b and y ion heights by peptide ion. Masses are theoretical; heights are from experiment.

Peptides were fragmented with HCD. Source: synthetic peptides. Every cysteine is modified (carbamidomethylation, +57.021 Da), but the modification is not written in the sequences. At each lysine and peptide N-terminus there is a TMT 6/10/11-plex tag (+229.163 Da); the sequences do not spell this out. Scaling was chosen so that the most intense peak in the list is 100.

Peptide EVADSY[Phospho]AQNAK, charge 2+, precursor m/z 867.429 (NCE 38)
359.213 / 100 [b(1)]
376.276 / 59 [y(1)]
447.313 / 33 [y(2)]
458.281 / 53 [b(2)]
529.318 / 35 [b(3)]
561.356 / 33 [y(3)]
644.345 / 82 [b(4)]
689.414 / 18 [y(4)]
731.377 / 16 [b(5)]
760.451 / 17 [y(5)]
974.407 / 7 [b(6)]
1003.481 / 5 [y(6)]
1045.444 / 10 [b(7)]
1090.513 / 20 [y(7)]
1173.503 / 7 [b(8)]
1205.540 / 7 [y(8)]
1276.577 / 10 [y(9)]
1287.546 / 8 [b(9)]
1358.583 / 5 [b(10)]
1375.646 / 6 [y(10)]

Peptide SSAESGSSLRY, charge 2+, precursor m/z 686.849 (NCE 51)
182.081 / 8 [y(1)]
317.202 / 42 [b(1)]
338.182 / 9 [y(2)]
404.234 / 59 [b(2)]
475.271 / 78 [b(3)]
604.314 / 100 [b(4)]
691.346 / 42 [b(5)]
748.367 / 36 [b(6)]
769.384 / 10 [y(7)]
835.399 / 18 [b(7)]

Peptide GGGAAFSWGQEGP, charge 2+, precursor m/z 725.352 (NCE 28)
116.071 / 46 [y(1)]
173.092 / 70 [y(2)]
302.135 / 22 [y(3)]
472.272 / 18 [b(4)]
487.215 / 8 [y(5)]
543.309 / 45 [b(5)]
673.294 / 9 [y(6)]
690.377 / 93 [b(6)]
777.409 / 100 [b(7)]
963.489 / 63 [b(8)]
1020.510 / 36 [b(9)]
1148.569 / 36 [b(10)]
1277.611 / 42 [b(11)]
1334.633 / 18 [b(12)]

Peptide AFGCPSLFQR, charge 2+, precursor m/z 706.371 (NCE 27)
175.119 / 77 [y(1)]
301.207 / 100 [b(1)]
303.178 / 12 [y(2)]
448.276 / 46 [b(2)]
450.246 / 9 [y(3)]
505.297 / 15 [b(3)]
665.328 / 57 [b(4)]
747.415 / 40 [y(6)]
849.413 / 16 [b(6)]
907.445 / 9 [y(7)]
962.497 / 32 [b(7)]
964.467 / 29 [y(8)]
1109.565 / 15 [b(8)]
1111.535 / 45 [y(9)]

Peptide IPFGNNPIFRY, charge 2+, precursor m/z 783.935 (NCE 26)
338.182 / 1 [y(2)]
343.254 / 70 [b(1)]
587.375 / 2 [b(3)]
612.812 / 7 [y(10) 2+]
693.398 / 7 [b(10) 2+]
695.388 / 4 [y(5)]
758.440 / 2 [b(5)]
872.483 / 7 [b(6)]
980.495 / 3 [y(8)]
1082.620 / 3 [b(8)]
1127.563 / 2 [y(9)]
1224.616 / 100 [y(10)]
1229.688 / 1 [b(9)]

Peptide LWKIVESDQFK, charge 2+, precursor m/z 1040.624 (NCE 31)
343.254 / 24 [b(1)]
376.276 / 75 [y(1)]
529.334 / 16 [b(2)]
651.403 / 100 [y(3)]
853.462 / 34 [y(5)]
869.501 / 42 [y(10) 2+]
886.591 / 40 [b(3)]
982.504 / 29 [y(6)]
999.676 / 33 [b(4)]
1081.573 / 44 [y(7)]
1098.744 / 25 [b(5)]
1194.657 / 28 [y(8)]
1227.786 / 39 [b(6)]
1429.846 / 83 [b(8)]

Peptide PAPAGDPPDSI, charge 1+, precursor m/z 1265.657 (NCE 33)
398.260 / 23 [b(2)]
431.214 / 2 [y(4)]
495.313 / 1 [b(3)]
528.266 / 22 [y(5)]
566.350 / 5 [b(4)]
623.371 / 4 [b(5)]
738.398 / 100 [b(6)]
835.451 / 1 [b(7)]
868.405 / 3 [y(9)]
1047.531 / 5 [b(9)]

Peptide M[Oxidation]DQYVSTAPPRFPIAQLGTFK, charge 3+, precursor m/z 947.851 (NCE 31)
376.276 / 56 [y(1)]
377.206 / 17 [b(1)]
492.233 / 53 [b(2)]
523.344 / 28 [y(2)]
602.369 / 5 [y(9) 2+]
620.291 / 16 [b(3)]
624.392 / 16 [y(3)]
675.903 / 3 [y(10) 2+]
681.413 / 54 [y(4)]
746.377 / 13 [b(11) 2+]
783.354 / 19 [b(4)]
794.497 / 29 [y(5)]
819.911 / 12 [b(12) 2+]
851.006 / 100 [y(13) 2+]
882.423 / 24 [b(5)]
886.525 / 40 [y(14) 2+]
922.556 / 23 [y(6)]
924.979 / 4 [b(14) 2+]
937.049 / 23 [y(15) 2+]
960.498 / 4 [b(15) 2+]
969.455 / 6 [b(6)]
980.565 / 70 [y(16) 2+]
993.593 / 30 [y(7)]
1024.527 / 10 [b(16) 2+]
1030.099 / 35 [y(17) 2+]
1070.503 / 11 [b(7)]
1081.069 / 6 [b(17) 2+]
1106.677 / 5 [y(8)]
1111.630 / 33 [y(18) 2+]
1141.540 / 45 [b(8)]
1175.660 / 84 [y(19) 2+]
1203.730 / 41 [y(9)]
1233.173 / 37 [y(20) 2+]
1350.798 / 18 [y(10)]

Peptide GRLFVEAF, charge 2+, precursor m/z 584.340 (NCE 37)
166.086 / 51 [y(1)]
237.123 / 25 [y(2)]
352.226 / 15 [b(4) 2+]
366.166 / 1 [y(3)]
401.760 / 13 [b(5) 2+]
443.293 / 4 [b(2)]
466.282 / 100 [b(6) 2+]
501.800 / 26 [b(7) 2+]
556.377 / 4 [b(3)]
703.445 / 6 [b(4)]
802.514 / 4 [b(5)]
931.556 / 13 [b(6)]
1002.593 / 3 [b(7)]